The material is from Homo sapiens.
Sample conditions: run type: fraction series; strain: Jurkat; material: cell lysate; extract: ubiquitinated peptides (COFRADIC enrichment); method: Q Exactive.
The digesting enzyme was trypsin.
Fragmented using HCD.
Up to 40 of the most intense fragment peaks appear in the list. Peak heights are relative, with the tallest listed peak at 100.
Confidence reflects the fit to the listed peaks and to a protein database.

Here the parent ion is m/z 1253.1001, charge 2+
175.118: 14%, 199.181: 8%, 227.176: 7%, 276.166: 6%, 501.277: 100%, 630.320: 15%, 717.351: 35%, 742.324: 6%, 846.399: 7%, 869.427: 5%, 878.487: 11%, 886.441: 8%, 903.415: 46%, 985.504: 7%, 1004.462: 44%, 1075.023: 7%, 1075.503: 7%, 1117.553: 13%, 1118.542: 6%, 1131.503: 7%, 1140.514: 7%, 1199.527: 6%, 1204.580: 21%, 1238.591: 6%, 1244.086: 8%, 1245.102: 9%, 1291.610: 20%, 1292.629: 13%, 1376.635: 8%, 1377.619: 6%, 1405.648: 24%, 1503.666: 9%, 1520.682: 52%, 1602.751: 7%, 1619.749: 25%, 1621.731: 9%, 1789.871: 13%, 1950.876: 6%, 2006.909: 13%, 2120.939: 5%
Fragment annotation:
- y1, 175.118
- y2, 276.166
- y4, 501.277
- y5, 630.320
- y6, 717.351
- y7, 846.399
- y8, 903.415
- y9, 1004.462
- y10, 1117.553
- y11, 1204.580
- y12, 1291.610
- y13, 1405.648
- y14, 1520.682
- y15, 1619.749
- y16, 1789.871
- y18, 2006.909
- y19, 2120.939
- b2, 227.176
- b8, 886.441
- b9, 985.504
- y14-NH3, 1503.666
- y21-NH3++, 1131.503
- b8-NH3, 869.427
- a2, 199.181
- prec-H2O++, 1244.086
Sequences that fit:
* IISANGC[Carbamidomethyl]K[Acetyl]VDNSSLTGESEPQTR 70%
* [Acetyl]-IISANGC[Carbamidomethyl]KVDNSSLTGESEPQTR 25%
Positional isomers that this scan does not fully resolve.